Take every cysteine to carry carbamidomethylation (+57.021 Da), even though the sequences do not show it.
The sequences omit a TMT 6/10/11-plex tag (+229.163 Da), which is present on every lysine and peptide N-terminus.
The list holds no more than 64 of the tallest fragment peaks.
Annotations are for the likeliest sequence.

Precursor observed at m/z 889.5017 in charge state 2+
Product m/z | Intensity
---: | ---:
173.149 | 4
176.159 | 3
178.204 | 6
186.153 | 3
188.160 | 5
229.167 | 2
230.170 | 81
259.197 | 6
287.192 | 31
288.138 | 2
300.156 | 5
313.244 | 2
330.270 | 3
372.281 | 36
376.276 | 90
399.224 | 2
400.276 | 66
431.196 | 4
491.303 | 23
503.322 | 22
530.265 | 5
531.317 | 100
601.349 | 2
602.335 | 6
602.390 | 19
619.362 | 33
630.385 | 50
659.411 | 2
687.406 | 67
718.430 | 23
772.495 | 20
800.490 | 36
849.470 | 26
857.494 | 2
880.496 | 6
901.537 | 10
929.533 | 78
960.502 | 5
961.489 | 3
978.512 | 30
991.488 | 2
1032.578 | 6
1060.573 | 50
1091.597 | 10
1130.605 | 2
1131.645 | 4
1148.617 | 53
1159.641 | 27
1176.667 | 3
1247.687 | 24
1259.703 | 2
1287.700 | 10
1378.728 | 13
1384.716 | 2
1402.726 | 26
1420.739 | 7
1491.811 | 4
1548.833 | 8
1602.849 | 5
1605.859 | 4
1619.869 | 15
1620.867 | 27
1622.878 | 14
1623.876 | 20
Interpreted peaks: 376.28 -> y1, 491.30 -> y2, 619.36 -> y3, 718.43 -> y4, 849.47 -> y5, 978.51 -> y6, 1091.60 -> y7, 1148.62 -> y8, 1247.69 -> y9, 1378.73 -> y10, 1491.81 -> y11, 287.19 -> b1, 400.28 -> b2, 531.32 -> b3, 630.39 -> b4, 687.41 -> b5, 800.49 -> b6, 929.53 -> b7, 1060.57 -> b8, 1159.64 -> b9, 1287.70 -> b10, 1402.73 -> b11, 601.35 -> y3-H2O, 602.34 -> y3-NH3, 960.50 -> y6-H2O, 961.49 -> y6-NH3, 1130.61 -> y8-H2O, 1384.72 -> b11-H2O, 259.20 -> a1, 372.28 -> a2, 503.32 -> a3, 602.39 -> a4, 659.41 -> a5, 772.50 -> a6, 901.54 -> a7, 1032.58 -> a8, 1131.65 -> a9, 1259.70 -> a10, 880.50 -> precursor-H2O++, 288.14 -> int MVG, 300.16 -> int GIE, 399.22 -> int VGIE, 431.20 -> int GIEM, 230.17 -> intact tag
Best hit: GLMVGIEMVQDK (high, 99%)
Modifications: only the fixed ones
Elemental formula: C72[13C]8H138N16[15N]2O22S2
Bonds covered: 11 of 11
Species: Mus musculus
Precursor neutral mass: 1776.989 Da
Residues the ladder does not order: none

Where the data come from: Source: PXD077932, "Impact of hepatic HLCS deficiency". The sample derives from Mus musculus. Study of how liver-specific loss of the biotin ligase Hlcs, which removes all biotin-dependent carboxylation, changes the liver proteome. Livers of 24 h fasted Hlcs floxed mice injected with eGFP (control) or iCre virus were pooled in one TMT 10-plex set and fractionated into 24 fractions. Sample details: run type: fraction series; material: liver; genotype: Hlcs floxed; time: 24 h fasted; tmt mix: eGFP-injected control and iCre-injected Hlcs liver knockout; fraction: 9. Proteolysis: trypsin. Precursors were fragmented using HCD; instrument: Orbitrap Fusion Lumos.